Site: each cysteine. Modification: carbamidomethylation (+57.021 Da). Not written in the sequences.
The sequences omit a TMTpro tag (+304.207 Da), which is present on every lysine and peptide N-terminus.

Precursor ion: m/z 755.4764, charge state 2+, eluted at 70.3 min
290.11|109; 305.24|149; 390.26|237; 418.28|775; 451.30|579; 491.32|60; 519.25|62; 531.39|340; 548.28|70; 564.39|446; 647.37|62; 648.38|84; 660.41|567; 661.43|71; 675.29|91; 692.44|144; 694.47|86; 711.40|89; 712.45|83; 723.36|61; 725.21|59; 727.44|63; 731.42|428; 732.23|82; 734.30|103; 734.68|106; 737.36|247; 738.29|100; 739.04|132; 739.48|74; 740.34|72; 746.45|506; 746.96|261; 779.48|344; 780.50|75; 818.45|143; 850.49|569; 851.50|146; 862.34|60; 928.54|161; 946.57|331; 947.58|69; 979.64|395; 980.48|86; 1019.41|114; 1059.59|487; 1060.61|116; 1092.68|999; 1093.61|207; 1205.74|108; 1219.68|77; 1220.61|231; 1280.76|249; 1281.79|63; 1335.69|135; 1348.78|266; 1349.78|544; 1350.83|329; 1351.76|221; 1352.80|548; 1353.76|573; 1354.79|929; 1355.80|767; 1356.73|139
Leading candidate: ILEASQLK
Match confidence: 99%
Formula: C56[13C]14H122N12[15N]4O19; Calculated mass: 1508.9423 Da; Precursor mass error: -2.7 ppm; Matched intensity: 52%; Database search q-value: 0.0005; Taxon: Homo sapiens; Observed mass: 1508.938 Da; Residues the ladder does not order: none
Peak assignments:
390.26  a1
418.28  b1
451.30  y1
531.39  b2
564.39  y2
660.41  b3
661.43  b3 isotope
692.44  y3
731.42  b4
732.23  b4 isotope
746.45  p-H2O 2+
779.48  y4
780.50  y4 isotope
818.45  b5
850.49  y5
851.50  y5 isotope
928.54  b6-H2O
946.57  b6
947.58  b6 isotope
979.64  y6
980.48  y6 isotope
1059.59  b7
1060.61  b7 isotope
1092.68  y7
1093.61  y7 isotope

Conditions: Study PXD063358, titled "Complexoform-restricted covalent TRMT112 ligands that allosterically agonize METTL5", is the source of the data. Sampled organism(s): Homo sapiens. Sample details: strain: Ramos; material: cells; extract: streptavidin enrichment of probe-labelled proteins (protein-directed ABPP); method: TMT multiplex, MS3, Orbitrap; multiplexed conditions: DMSO or competitors FWG-1A, FWG-1B, FWG-2A, FWG-2B (50 µM, 3 h) followed by alkyne probes FWG-3A, FWG-3B, FWG-4A, FWG-4B (10 µM, 1 h); fraction: 08. Digestion: trypsin. MS2 fragmentation method: CID. The fragment scans are low resolution (about ±0.5 m/z).